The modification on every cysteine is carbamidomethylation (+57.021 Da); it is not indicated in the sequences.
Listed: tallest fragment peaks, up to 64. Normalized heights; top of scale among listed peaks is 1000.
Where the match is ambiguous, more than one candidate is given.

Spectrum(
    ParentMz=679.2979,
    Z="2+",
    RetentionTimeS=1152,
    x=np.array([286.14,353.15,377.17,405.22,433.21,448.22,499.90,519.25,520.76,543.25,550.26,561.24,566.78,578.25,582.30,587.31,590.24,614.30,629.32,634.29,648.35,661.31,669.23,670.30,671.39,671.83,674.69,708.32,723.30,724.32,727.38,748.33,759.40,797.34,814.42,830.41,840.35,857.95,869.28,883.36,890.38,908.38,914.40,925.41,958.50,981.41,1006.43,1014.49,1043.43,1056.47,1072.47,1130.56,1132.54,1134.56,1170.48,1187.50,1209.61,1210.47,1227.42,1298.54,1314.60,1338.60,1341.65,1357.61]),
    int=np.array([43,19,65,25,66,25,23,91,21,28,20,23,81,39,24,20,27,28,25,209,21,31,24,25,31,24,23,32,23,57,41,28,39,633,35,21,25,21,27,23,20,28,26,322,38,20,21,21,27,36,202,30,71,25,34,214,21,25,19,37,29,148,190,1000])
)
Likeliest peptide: AVDFQYDAASDR
Est. probability: 90%
Chemical formula: C58H84N16O22 | Explained intensity: 66% | Cleavages seen: 8 of 11 | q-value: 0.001 | Observed mass: 1356.581 Da | Residues the ladder does not order: A1-V2, S10-R12
Peak labels:
286.14,b3
377.17,y3
405.22,a4
433.21,b4
448.22,y4
519.25,y5
543.25,b5-H2O
634.29,y6
670.30,precursor-H2O++
724.32,b6
797.34,y7
908.38,y8-NH3
925.41,y8
981.41,b9
1072.47,y9
1170.48,y10-NH3
1187.50,y10
1357.61,precursor

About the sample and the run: Origin (species): Phytophthora nicotianae. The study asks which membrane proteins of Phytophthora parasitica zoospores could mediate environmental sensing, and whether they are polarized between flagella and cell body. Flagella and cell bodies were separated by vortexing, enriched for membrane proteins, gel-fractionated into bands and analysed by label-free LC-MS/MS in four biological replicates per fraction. Sample conditions: material: zoospore cell body membrane fraction; time: zoospore stage; medium: V8 liquid medium, then 2% water agar for 7 days, zoospores released in water; extract: membrane-enriched (Mem-PER), SDS-PAGE gel band in-gel tryptic digest. Enzyme: trypsin. The data come from timsTOF Pro.